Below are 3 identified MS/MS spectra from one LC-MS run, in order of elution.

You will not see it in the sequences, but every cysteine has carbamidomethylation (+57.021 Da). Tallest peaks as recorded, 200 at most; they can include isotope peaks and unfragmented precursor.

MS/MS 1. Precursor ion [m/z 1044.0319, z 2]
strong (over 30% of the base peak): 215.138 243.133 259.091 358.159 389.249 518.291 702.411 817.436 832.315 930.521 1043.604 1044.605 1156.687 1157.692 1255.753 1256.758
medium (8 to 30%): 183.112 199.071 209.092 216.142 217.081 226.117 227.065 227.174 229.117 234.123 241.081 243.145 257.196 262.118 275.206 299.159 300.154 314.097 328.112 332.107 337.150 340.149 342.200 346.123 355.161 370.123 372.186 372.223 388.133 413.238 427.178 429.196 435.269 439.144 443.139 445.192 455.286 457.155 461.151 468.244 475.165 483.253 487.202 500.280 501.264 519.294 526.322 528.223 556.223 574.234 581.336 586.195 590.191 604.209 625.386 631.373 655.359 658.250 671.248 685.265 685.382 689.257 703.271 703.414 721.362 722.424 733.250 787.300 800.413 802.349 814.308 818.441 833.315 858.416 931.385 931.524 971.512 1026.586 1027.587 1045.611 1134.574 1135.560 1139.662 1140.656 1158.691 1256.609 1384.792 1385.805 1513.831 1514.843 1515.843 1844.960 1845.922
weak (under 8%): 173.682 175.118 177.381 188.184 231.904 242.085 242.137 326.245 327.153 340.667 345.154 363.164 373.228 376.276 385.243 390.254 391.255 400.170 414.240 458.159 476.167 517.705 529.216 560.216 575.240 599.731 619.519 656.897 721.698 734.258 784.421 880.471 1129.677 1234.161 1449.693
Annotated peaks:
199.071: int. SE-H2O
215.138: a2
216.142: a2 isotope
217.081: int. SE
227.174: int. IL
229.117: int. EV
241.081: int. E[Methyl]D-H2O
243.133: b2
243.145: int. NK
257.196: y2-H2O
259.091: int. E[Methyl]D
275.206: y2
300.154: int. LDA
314.097: int. DSE-H2O
328.112: int. E[Methyl]DS-H2O
332.107: int. DSE
340.149: b3-H2O
342.200: int. EVI
346.123: int. E[Methyl]DS
358.159: b3
370.123: int. EEE-H2O
372.186: int. ENK
372.223: y3-NH3
373.228: y3-NH3 isotope
388.133: int. EEE
389.249: y3
390.254: y3 isotope
413.238: int. LLDA
414.240: int. LLDA isotope
427.178: b4-H2O
429.196: int. DAIE
445.192: b4
455.286: int. EVIL
461.151: int. DSEE
475.165: int. E[Methyl]DSE
476.167: int. E[Methyl]DSE isotope
487.202: int. EEEV
500.280: y4-H2O
501.264: y4-NH3
518.291: y4
519.294: y4 isotope
556.223: b5-H2O
574.234: b5
575.240: b5 isotope
631.373: y5
685.265: b6-H2O
685.382: y6-NH3
702.411: y6
703.271: b6
703.414: y6 isotope
800.413: y7-NH3
814.308: b7-H2O
817.436: y7
818.441: y7 isotope
832.315: b7
833.315: b7 isotope
930.521: y8
931.385: b8
931.524: y8 isotope
1026.586: y9-NH3
1027.587: y9-NH3 isotope
1139.662: y10-NH3
1140.656: y10-NH3 isotope
1156.687: y10
1157.692: y10 isotope
1158.691: y10 2nd isotope
1255.753: y11
1256.758: y11 isotope
1384.792: y12
1385.805: y12 isotope
1513.831: y13
1514.843: y13 isotope
1515.843: y13 2nd isotope
Putative peptide: VE[Methyl]DSEEEVILLDAIENKK
Match probability: 85%
Also possible: none found
Protein match: oxoglutarate dehydrogenase (succinyl-transferring) (kgd, A5FKI2) | Location: 626-643 | Residues whose order the peaks leave open: V1-E2

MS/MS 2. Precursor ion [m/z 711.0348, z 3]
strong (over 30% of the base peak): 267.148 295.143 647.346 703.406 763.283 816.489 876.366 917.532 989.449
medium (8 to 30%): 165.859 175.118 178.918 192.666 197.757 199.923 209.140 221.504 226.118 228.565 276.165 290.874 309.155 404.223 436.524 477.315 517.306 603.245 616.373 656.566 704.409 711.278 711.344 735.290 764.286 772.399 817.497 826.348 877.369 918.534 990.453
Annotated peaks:
175.118: y1
226.118: int. PQ
267.148: a2
276.165: y2
295.143: b2
404.223: y3
517.306: y4
616.373: y5
703.406: y6
704.409: y6 isotope
735.290: a6
763.283: b6
764.286: b6 isotope
816.489: y7
817.497: y7 isotope
876.366: b7
877.369: b7 isotope
917.532: y8
918.534: y8 isotope
989.449: b8
990.453: b8 isotope
Putative peptide: FFVSEEILPQTLSVLQTR, carrying an aluminium ion in place of three protons (+23.958 Da) at an undetermined site
Match probability: 90%
Also possible: none found
Protein match: Glycine dehydrogenase (decarboxylating) (gcvP, A5FMT0) | Location: 169-186

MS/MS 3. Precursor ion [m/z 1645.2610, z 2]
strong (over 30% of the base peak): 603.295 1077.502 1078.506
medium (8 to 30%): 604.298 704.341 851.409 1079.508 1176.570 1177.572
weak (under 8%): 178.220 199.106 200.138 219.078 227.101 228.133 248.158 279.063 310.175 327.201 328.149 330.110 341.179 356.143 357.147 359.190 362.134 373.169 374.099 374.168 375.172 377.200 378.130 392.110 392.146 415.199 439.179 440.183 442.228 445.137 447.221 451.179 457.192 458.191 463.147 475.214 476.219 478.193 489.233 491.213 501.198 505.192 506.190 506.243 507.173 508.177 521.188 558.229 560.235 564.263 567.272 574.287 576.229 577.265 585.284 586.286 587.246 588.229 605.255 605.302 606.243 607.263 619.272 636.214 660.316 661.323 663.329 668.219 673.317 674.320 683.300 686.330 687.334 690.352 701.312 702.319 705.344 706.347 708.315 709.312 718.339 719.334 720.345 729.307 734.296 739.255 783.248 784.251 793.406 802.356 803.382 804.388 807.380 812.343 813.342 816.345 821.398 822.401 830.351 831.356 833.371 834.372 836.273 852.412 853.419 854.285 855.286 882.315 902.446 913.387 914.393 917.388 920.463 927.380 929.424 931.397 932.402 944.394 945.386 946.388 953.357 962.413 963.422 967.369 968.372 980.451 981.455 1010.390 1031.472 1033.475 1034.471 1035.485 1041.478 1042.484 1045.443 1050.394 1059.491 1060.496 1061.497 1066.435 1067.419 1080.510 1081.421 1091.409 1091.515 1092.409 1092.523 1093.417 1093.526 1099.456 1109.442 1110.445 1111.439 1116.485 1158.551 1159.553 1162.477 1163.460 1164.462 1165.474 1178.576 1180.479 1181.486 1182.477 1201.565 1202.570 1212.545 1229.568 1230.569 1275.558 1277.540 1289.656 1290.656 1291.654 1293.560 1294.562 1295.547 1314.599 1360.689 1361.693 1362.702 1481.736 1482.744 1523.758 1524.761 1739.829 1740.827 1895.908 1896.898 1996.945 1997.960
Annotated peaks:
199.106: int. TP
200.138: a2
219.078: int. M[Oxidation]A
227.101: int. PE
228.133: b2
248.158: y2
279.063: int. DM[Dioxidation]
310.175: b3-NH3
327.201: b3
328.149: int. TPE
356.143: int. PEE
357.147: int. PEE isotope
359.190: y3-H2O
373.169: int. TGVD
374.099: int. DEM[Oxidation]-H2O
374.168: int. PEF
375.172: int. PEF isotope
377.200: y3
378.130: int. VDM[Dioxidation]
392.110: int. DEM[Oxidation]
392.146: int. DM[Dioxidation]L
442.228: b4
451.179: int. DTYA
457.192: int. TPEE
463.147: int. DEM[Oxidation]A
475.214: int. PEFT
476.219: int. PEFT isotope
491.213: int. LVDM[Dioxidation]
505.192: int. LDEM[Oxidation]
506.243: y4
507.173: int. DM[Dioxidation]LD
508.177: int. DM[Dioxidation]LD isotope
521.188: int. M[Dioxidation]LDE
577.265: a5
585.284: y5-H2O
586.286: y5-H2O isotope
587.246: b5-H2O
588.229: b5-NH3
603.295: y5
604.298: y5 isotope
605.255: b5
605.302: y5 2nd isotope
686.330: y6-H2O
687.334: y6-H2O isotope
701.312: b6-NH3
702.319: b6-NH3 isotope
704.341: y6
705.344: y6 isotope
706.347: y6 2nd isotope
718.339: b6
816.345: b7-NH3
833.371: b7
834.372: b7 isotope
851.409: y7
852.412: y7 isotope
853.419: y7 2nd isotope
944.394: b8-H2O
945.386: b8-NH3
946.388: b8-NH3 isotope
962.413: b8
963.422: b8 isotope
980.451: y8
981.455: y8 isotope
1045.443: b9-CH4SO
1059.491: y9-H2O
1060.496: y9-H2O isotope
1061.497: y9-H2O 2nd isotope
1077.502: y9
1078.506: y9 isotope
1079.508: y9 2nd isotope
1080.510: y9 3rd isotope
1092.409: b9-NH3
1093.417: b9-NH3 isotope
1109.442: b9
1110.445: b9 isotope
1111.439: b9 2nd isotope
1116.485: b10-CH4SO
1158.551: y10-H2O
1159.553: y10-H2O isotope
1162.477: b10-H2O
1163.460: b10-NH3
1164.462: b10-NH3 isotope
1165.474: b10-NH3 2nd isotope
1176.570: y10
1177.572: y10 isotope
1178.576: y10 2nd isotope
1180.479: b10
1181.486: b10 isotope
1229.568: b11-CH4SO
1230.569: b11-CH4SO isotope
1275.558: b11-H2O
1289.656: y11
1290.656: y11 isotope
1291.654: y11 2nd isotope
1293.560: b11
1294.562: b11 isotope
1360.689: y12
1361.693: y12 isotope
1362.702: y12 2nd isotope
1523.758: y13
1524.761: y13 isotope
1739.829: y15
1740.827: y15 isotope
1895.908: y17
1896.898: y17 isotope
1996.945: y18
1997.960: y18 isotope
Putative peptide: NLVDM[Dioxidation]LDEM[Oxidation]AITGVDTYAIVPEFTPEETK
Match probability: 90%
Also possible: none found
Protein match: Biopolymer transporter ExbD (Fjoh_0491, A5FMP2) | Location: 151-179 | Residues whose order the peaks leave open: N1-L2, G13-V14, D15-T16, T28-K29

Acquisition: Species: Flavobacterium johnsoniae UW101. Recorded for this sample: strain: UW101; material: soluble fraction; extract: SDS-PAGE gel bands, trypsin digest. The digestion used trypsin. Mass spectrometer: Orbitrap Fusion Lumos.